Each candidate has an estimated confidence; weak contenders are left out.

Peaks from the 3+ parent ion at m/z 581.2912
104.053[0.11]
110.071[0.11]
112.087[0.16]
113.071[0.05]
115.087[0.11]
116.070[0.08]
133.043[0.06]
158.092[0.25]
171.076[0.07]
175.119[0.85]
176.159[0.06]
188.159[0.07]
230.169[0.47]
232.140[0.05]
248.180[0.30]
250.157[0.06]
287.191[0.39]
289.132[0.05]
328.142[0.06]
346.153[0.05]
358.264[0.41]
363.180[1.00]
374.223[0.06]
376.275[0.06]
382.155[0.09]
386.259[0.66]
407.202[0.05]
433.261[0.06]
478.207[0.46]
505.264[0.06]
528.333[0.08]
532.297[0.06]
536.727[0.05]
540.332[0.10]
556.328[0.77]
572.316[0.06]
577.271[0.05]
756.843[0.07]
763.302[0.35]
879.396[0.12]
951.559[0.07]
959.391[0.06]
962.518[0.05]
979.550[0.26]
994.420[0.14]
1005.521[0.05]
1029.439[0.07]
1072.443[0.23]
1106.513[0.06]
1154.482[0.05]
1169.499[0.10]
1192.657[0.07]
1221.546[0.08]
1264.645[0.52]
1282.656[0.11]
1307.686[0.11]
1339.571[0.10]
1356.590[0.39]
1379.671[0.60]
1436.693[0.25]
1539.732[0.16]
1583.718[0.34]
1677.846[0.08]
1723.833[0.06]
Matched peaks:
mz,ion
175.119,y1
363.180,y3
478.207,y4
763.302,y7
382.155,y7++
1356.590,y13
287.191,b1
386.259,b2
556.328,b4
979.550,b8
1264.645,b11
1379.671,b12
1436.693,b13
158.092,y1-NH3
289.132,y2-NH3
346.153,y3-NH3
959.391,y9-NH3
1072.443,y10-NH3
536.727,y10-NH3++
1169.499,y11-NH3
1339.571,y13-NH3
962.518,b8-NH3
358.264,a2
528.333,a4
951.559,a8
171.076,internal P[Oxidation]G
104.053,Imm-M
112.087,Imm-R-NH3
230.169,tag ion
Peptide: [TMT6plex]-GVP[Oxidation]GPP[Oxidation]GRP[Oxidation]GDDGMR (confidence 40%)

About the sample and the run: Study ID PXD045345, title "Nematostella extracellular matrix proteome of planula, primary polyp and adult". The sample under study is from Nematostella vectensis. Enzymatic digestion was performed using trypsin. Instrument: Q Exactive.